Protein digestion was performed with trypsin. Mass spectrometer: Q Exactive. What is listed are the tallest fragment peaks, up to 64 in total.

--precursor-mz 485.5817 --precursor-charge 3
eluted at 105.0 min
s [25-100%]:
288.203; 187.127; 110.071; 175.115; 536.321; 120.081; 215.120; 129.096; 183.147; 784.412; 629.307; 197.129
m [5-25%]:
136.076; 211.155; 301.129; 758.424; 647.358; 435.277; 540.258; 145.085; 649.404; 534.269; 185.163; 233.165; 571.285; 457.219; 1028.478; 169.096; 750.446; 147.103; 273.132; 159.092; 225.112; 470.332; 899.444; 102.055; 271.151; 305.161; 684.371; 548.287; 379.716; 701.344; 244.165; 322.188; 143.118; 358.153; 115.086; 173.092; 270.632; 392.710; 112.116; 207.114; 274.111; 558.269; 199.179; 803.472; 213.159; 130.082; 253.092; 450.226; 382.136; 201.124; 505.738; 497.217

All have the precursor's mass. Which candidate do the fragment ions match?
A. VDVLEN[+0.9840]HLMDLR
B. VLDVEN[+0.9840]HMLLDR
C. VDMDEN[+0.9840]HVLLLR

Option A. A count of matched b and y ions gives 9 for A, 7 for B and 1 for C.

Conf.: 99%
Peak annotations:
immonium E	102.06
immonium H	110.07
y2	288.20
internal-EN[+0.9840]H	382.14
y6(2+)	392.71
y7(2+)	450.23
internal-N[+0.9840]HLM	497.22
y8-H2O(2+)	505.74
y4	534.27
y9(2+)	571.29
y5	647.36
y6	784.41
y7	899.44
y8	1028.48